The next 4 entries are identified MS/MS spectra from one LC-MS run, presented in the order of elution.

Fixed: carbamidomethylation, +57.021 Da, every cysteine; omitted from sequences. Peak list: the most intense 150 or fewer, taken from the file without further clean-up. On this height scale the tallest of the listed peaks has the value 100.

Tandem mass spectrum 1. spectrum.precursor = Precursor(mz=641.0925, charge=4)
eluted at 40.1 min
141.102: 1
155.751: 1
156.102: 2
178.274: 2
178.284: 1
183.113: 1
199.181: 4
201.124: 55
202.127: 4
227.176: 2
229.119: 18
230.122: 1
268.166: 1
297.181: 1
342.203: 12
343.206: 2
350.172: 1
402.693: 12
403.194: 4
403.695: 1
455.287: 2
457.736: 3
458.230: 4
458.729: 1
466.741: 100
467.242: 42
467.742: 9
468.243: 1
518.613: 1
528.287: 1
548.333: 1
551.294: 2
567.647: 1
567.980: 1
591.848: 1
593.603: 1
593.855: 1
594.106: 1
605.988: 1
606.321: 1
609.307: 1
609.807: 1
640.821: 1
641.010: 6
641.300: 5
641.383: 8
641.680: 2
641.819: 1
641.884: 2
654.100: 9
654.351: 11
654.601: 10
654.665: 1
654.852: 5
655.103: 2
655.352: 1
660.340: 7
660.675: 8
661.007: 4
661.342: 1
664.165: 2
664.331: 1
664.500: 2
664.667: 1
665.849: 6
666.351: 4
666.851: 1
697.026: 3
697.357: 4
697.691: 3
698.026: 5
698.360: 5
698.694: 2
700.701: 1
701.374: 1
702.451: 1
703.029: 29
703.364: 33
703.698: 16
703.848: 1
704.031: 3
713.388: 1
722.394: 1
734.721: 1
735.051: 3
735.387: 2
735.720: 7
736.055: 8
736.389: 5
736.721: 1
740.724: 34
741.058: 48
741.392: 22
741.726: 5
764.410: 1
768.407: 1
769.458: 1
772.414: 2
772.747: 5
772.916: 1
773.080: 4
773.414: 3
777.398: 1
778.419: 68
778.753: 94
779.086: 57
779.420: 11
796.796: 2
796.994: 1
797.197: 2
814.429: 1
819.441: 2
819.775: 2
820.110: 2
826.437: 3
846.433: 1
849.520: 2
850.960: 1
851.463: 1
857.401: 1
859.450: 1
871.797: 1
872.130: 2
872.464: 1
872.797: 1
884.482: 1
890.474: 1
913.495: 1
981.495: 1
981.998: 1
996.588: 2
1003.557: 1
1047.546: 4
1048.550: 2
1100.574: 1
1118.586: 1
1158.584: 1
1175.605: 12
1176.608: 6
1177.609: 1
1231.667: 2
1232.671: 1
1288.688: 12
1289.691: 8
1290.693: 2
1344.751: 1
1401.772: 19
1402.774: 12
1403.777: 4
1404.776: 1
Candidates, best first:
- DILIQYDRTLLVADPRRCESK (90%)
Mods: only the fixed ones | Calculated monoisotopic mass: 2560.3432 Da | Matched intensity: 72% | Cleavages seen: 10 of 20
Peaks accounted for: 466.741 is y7++ | 778.753 is y19+++ isotope | 778.419 is y19+++ | 779.086 is y19+++ 2nd isotope | 201.124 is a2 | 741.058 is y18+++ isotope | 467.242 is y7++ isotope | 740.724 is y18+++ | 703.364 is y17+++ isotope | 703.029 is y17+++ | 741.392 is y18+++ 2nd isotope | 229.119 is b2 | 703.698 is y17+++ 2nd isotope | 342.203 is b3 | 779.420 is y19+++ 3rd isotope | 467.742 is y7++ 2nd isotope | 660.675 is y16+++ isotope | 660.340 is y16+++ | 665.849 is y11++ | 741.726 is y18+++ 3rd isotope | 666.351 is y11++ isotope | 458.230 is y7-NH3++ | 199.181 is internal-IL-CO | 661.007 is y16+++ 2nd isotope | 202.127 is a2 isotope | 704.031 is y17+++ 3rd isotope | 457.736 is y7-H2O++ | 343.206 is b3 isotope | 455.287 is b4 | 1231.667 is b10 | 227.176 is internal-IL | 609.307 is y10++ | 458.729 is y7-NH3++ isotope | 1118.586 is b9 | 230.122 is b2 isotope | 666.851 is y11++ 2nd isotope | 567.647 is y14+++ | 609.807 is y10++ isotope | 1344.751 is b11 | 661.342 is y16+++ 3rd isotope | 606.321 is y15+++ isotope | 722.394 is y12++ | 981.495 is y16-NH3++ | 1232.671 is b10 isotope | 567.980 is y14+++ isotope | 713.388 is y12-H2O++ | 850.960 is y14++ | 468.243 is y7++ 3rd isotope | 981.998 is y16-NH3++ isotope | 605.988 is y15+++ | 851.463 is y14++ isotope | 1100.574 is b9-H2O

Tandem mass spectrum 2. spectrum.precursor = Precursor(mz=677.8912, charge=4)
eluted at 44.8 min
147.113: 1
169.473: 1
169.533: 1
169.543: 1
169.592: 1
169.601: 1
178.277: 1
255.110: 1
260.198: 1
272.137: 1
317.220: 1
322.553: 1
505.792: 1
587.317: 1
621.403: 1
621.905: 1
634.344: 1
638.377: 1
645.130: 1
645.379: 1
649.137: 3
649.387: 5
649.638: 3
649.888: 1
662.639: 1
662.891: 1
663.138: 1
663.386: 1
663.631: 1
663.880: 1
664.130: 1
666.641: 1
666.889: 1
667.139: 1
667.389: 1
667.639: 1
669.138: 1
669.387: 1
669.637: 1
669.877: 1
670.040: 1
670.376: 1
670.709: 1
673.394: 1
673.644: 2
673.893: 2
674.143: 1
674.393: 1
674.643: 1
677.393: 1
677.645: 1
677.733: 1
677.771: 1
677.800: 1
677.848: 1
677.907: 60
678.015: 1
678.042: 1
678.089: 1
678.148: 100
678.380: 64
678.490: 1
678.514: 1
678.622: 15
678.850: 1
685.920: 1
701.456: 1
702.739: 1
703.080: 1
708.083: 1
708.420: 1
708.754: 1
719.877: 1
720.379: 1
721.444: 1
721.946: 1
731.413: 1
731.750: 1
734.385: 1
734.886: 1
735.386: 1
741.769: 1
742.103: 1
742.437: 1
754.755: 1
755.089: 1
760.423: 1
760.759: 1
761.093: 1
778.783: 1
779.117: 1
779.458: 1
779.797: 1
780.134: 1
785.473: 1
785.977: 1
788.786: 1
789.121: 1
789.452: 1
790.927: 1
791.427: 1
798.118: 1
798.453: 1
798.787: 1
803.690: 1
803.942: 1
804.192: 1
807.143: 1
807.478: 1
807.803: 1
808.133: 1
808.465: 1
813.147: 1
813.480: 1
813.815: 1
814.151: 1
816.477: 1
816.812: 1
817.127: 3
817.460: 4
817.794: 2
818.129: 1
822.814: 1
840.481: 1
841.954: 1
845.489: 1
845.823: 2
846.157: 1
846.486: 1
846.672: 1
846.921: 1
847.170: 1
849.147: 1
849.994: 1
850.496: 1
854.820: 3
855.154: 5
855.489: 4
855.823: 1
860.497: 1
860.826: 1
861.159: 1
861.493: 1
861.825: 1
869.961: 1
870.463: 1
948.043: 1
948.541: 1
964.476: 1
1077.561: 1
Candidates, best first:
- DRTLTPLGREQAELTGLRLASLGLK (99%)
Mods: none | Calculated monoisotopic mass: 2707.5345 Da | Matched intensity: 16% | Cleavages seen: 17 of 24
Peaks accounted for: 855.154 is b24+++ isotope | 649.387 is y24++++ isotope | 817.460 is b23+++ isotope | 855.489 is b24+++ 2nd isotope | 854.820 is b24+++ | 649.638 is y24++++ 2nd isotope | 649.137 is y24++++ | 817.127 is b23+++ | 817.794 is b23+++ 2nd isotope | 673.644 is p-NH3++++ | 673.893 is p-NH3++++ isotope | 855.823 is b24+++ 3rd isotope | 649.888 is y24++++ 3rd isotope | 674.143 is p-NH3++++ 2nd isotope | 147.113 is y1 | 673.394 is p-H2O++++ | 818.129 is b23+++ 3rd isotope | 813.480 is y23+++ isotope | 798.453 is b22+++ isotope | 674.393 is p-NH3++++ 3rd isotope | 813.147 is y23+++ | 734.385 is b13++ | 798.118 is b22+++ | 813.815 is y23+++ 2nd isotope | 621.403 is y12++ | 760.759 is b21+++ isotope | 760.423 is b21+++ | 734.886 is b13++ isotope | 708.083 is y20+++ | 708.420 is y20+++ isotope | 798.787 is b22+++ 2nd isotope | 260.198 is y2 | 317.220 is y3 | 621.905 is y12++ isotope | 742.103 is y21+++ isotope | 670.040 is b18+++ | 587.317 is b5 | 869.961 is b16++ | 849.994 is y16++ | 761.093 is b21+++ 2nd isotope | 670.376 is b18+++ isotope | 735.386 is b13++ 2nd isotope | 790.927 is b14++ | 708.754 is y20+++ 2nd isotope | 870.463 is b16++ isotope | 948.043 is y18-NH3++ | 731.750 is b20+++ isotope | 850.496 is y16++ isotope | 741.769 is y21+++ | 701.456 is y7 | 505.792 is b9++ | 255.110 is b2-NH3 | 721.444 is y14++ | 785.473 is y15++ | 272.137 is b2 | 791.427 is b14++ isotope | 814.151 is y23+++ 3rd isotope | 670.709 is b18+++ 2nd isotope | 948.541 is y18-NH3++ isotope | 785.977 is y15++ isotope | 731.413 is b20+++ | 721.946 is y14++ isotope | 634.344 is b11++ | 742.437 is y21+++ 2nd isotope | 685.920 is y13++

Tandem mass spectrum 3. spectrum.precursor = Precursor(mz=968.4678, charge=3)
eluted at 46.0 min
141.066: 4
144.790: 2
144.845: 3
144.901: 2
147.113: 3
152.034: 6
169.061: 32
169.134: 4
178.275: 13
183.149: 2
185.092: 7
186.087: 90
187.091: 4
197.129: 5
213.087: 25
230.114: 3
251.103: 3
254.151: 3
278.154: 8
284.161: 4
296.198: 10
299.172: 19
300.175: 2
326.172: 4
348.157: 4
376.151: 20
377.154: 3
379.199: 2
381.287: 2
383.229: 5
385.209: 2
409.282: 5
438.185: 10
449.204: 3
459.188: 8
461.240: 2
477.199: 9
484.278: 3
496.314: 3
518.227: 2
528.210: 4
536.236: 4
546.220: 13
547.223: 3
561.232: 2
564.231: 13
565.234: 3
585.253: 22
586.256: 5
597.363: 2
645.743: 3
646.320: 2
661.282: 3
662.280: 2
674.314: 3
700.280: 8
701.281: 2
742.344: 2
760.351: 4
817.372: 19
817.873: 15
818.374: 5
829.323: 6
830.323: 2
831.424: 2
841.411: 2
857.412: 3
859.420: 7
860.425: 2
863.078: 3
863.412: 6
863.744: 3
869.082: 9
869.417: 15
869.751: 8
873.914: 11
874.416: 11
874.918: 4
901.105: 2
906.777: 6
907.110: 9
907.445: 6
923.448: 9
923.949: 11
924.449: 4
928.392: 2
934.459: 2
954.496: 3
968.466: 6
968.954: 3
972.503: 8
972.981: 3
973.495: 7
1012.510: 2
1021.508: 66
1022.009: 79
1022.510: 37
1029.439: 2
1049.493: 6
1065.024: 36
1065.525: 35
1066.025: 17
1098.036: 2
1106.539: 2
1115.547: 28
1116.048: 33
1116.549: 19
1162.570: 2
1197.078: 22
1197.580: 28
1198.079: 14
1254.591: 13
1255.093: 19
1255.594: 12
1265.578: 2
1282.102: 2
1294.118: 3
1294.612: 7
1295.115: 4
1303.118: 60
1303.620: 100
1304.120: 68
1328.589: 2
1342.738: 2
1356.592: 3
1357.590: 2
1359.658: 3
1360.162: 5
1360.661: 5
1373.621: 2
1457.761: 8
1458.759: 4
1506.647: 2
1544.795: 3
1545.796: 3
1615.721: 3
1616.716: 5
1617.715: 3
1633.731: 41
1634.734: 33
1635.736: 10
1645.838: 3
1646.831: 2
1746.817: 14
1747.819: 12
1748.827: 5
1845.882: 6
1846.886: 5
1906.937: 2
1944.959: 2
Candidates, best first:
- GQLPDYTSPVVLPYSRTTVEDFCMK (99%)
Mods: only the fixed ones | Calculated monoisotopic mass: 2902.3881 Da | Matched intensity: 88% | Cleavages seen: 20 of 24
Peaks accounted for: 1303.620 is y22++ isotope | 186.087 is b2 | 1022.009 is y17++ isotope | 1304.120 is y22++ 2nd isotope | 1021.508 is y17++ | 1303.118 is y22++ | 1633.731 is y13 | 1022.510 is y17++ 2nd isotope | 1065.024 is y18++ | 1065.525 is y18++ isotope | 1116.048 is y19++ isotope | 1634.734 is y13 isotope | 169.061 is b2-NH3 | 1115.547 is y19++ | 1197.580 is y20++ isotope | 213.087 is internal-PD | 585.253 is y4 | 1197.078 is y20++ | 376.151 is internal-PDY | 1255.093 is y21++ isotope | 817.372 is y13++ | 1116.549 is y19++ 2nd isotope | 299.172 is b3 | 1066.025 is y18++ 2nd isotope | 869.417 is y22+++ isotope | 817.873 is y13++ isotope | 1746.817 is y14 | 1198.079 is y20++ 2nd isotope | 1254.591 is y21++ | 564.231 is internal-PDYTS | 1747.819 is y14 isotope | 1255.594 is y21++ 2nd isotope | 874.416 is y14++ isotope | 873.914 is y14++ | 923.949 is y15++ isotope | 296.198 is internal-PVV | 1635.736 is y13 2nd isotope | 438.185 is y3 | 869.082 is y22+++ | 923.448 is y15++ | 477.199 is internal-PDYT | 907.110 is y23+++ isotope | 278.154 is y2 | 869.751 is y22+++ 2nd isotope | 700.280 is y5 | 185.092 is internal-SP | 1294.612 is y22-NH3++ | 906.777 is y23+++ | 1845.882 is y15 | 907.445 is y23+++ 2nd isotope | 968.466 is p+++ | 829.323 is y6 | 197.129 is internal-PV | 1846.886 is y15 isotope | 586.256 is y4 isotope | 818.374 is y13++ 2nd isotope | 1360.162 is y23++ isotope | 1616.716 is y13-NH3 | 1360.661 is y23++ 2nd isotope | 409.282 is internal-PVVL | 383.229 is internal-SPVV | 1748.827 is y14 2nd isotope | 874.918 is y14++ 2nd isotope | 284.161 is internal-SPV | 326.172 is internal-LPD | 1295.115 is y22-NH3++ isotope | 348.157 is internal-PYS | 924.449 is y15++ 2nd isotope | 187.091 is b2 isotope | 169.134 is internal-PV-CO | 147.113 is y1 | 674.314 is b6 | 1617.715 is y13-NH3 isotope | 972.981 is y16++ | 1294.118 is y22-H2O++ | 565.234 is internal-PDYTS isotope | 1359.658 is y23++ | 1615.721 is y13-H2O | 1356.592 is y11-NH3 | 377.154 is internal-PDY isotope | 661.282 is internal-PDYTSP | 449.204 is internal-YTSP | 251.103 is internal-YS | 300.175 is b3 isotope | 830.323 is y6 isotope | 646.320 is a6 | 1029.439 is y8 | 379.199 is b4-NH3 | 1106.539 is y19-H2O++ | 701.281 is y5 isotope | 928.392 is y7 | 1357.590 is y11-NH3 isotope | 385.209 is internal-TSPV | 662.280 is internal-PDYTSP isotope | 461.240 is internal-LPYS | 1944.959 is y16 | 1373.621 is y11 | 1012.510 is y17-H2O++

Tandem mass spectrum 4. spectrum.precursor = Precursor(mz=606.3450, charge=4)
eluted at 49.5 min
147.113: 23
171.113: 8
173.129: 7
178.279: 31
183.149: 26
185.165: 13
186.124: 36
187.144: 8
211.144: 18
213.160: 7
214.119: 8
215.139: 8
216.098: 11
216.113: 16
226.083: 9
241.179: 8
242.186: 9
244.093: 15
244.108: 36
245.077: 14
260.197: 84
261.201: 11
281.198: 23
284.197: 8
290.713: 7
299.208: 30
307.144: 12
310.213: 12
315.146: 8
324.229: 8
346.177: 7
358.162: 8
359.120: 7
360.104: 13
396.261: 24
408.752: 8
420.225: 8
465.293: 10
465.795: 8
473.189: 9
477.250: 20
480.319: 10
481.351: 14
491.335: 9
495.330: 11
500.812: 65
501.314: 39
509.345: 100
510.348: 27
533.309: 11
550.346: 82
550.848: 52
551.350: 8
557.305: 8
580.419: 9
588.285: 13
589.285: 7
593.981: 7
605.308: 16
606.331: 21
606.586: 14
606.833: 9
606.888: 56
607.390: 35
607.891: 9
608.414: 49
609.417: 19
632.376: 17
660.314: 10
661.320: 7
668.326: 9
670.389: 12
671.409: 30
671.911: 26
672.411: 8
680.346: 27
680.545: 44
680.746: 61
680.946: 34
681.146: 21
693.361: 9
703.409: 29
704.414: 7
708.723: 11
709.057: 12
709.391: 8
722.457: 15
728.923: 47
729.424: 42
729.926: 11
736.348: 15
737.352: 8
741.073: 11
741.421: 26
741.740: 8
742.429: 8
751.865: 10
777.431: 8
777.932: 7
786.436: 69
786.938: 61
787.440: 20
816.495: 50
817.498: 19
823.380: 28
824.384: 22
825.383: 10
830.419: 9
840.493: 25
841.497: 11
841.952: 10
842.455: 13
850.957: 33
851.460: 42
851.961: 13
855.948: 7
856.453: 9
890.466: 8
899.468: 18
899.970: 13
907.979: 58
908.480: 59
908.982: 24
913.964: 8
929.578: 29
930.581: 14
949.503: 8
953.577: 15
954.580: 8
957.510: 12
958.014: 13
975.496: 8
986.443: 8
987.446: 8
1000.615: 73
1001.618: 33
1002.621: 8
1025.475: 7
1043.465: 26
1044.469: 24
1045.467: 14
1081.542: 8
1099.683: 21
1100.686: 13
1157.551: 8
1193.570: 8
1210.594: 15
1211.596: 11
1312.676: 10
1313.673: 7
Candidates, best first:
- GKLPIVNEDDELVAIIARTDLK (99%)
Mods: none | Calculated monoisotopic mass: 2421.3479 Da | Matched intensity: 66% | Cleavages seen: 18 of 21 | Species: Homo sapiens
Peaks accounted for: 509.345 is b5 | 260.197 is y2 | 550.346 is y10++ | 1000.615 is y9 | 786.436 is y14++ | 500.812 is y9++ | 786.938 is y14++ isotope | 908.480 is y16++ isotope | 907.979 is y16++ | 550.848 is y10++ isotope | 816.495 is y7 | 608.414 is b6 | 728.923 is y13++ | 729.424 is y13++ isotope | 851.460 is y15++ isotope | 501.314 is y9++ isotope | 186.124 is b2 | 1001.618 is y9 isotope | 850.957 is y15++ | 671.409 is y12++ | 299.208 is b3 | 703.409 is y6 | 929.578 is y8 | 510.348 is b5 isotope | 671.911 is y12++ isotope | 183.149 is internal-LP-CO | 396.261 is b4 | 908.982 is y16++ 2nd isotope | 281.198 is b3-H2O | 147.113 is y1 | 1099.683 is y10 | 787.440 is y14++ 2nd isotope | 609.417 is b6 isotope | 817.498 is y7 isotope | 899.468 is y16-NH3++ | 211.144 is internal-LP | 632.376 is y5 | 722.457 is b7 | 1210.594 is b11 | 244.093 is internal-NE | 481.351 is a5 | 930.581 is y8 isotope | 245.077 is internal-ED | 360.104 is internal-EDD | 958.014 is y17++ isotope | 899.970 is y16-NH3++ isotope | 851.961 is y15++ 2nd isotope | 1100.686 is y10 isotope | 842.455 is y15-H2O++ isotope | 185.165 is internal-IV-CO | 709.057 is y19+++ isotope | 310.213 is internal-PIV | 957.510 is y17++ | 1211.596 is b11 isotope | 729.926 is y13++ 2nd isotope | 261.201 is y2 isotope | 708.723 is y19+++ | 216.098 is internal-NE-CO | 465.293 is y8++ | 841.952 is y15-H2O++ | 491.335 is b5-H2O | 473.189 is internal-DDEL | 226.083 is internal-NE-H2O | 580.419 is a6 | 242.186 is y2-H2O | 668.326 is internal-PIVNED | 284.197 is internal-LVA | 214.119 is internal-VN | 358.162 is internal-DEL | 1193.570 is b11-NH3 | 949.503 is b9-NH3 | 1002.621 is y9 2nd isotope | 465.795 is y8++ isotope | 709.391 is y19+++ 2nd isotope | 408.752 is y7++ | 672.411 is y12++ 2nd isotope | 171.113 is internal-VA | 551.350 is y10++ 2nd isotope | 324.229 is internal-LPI | 777.431 is y14-H2O++ | 704.414 is y6 isotope | 213.160 is internal-IV | 359.120 is internal-NED | 777.932 is y14-H2O++ isotope

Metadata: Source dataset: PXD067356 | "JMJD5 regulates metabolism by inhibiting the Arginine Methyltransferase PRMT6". Species in the dataset: Homo sapiens and Mus musculus. Conditions of this sample: genotype: JMJD5 wild type. Protease used: trypsin. MS instrument: Orbitrap Fusion Lumos | fragmentation: HCD.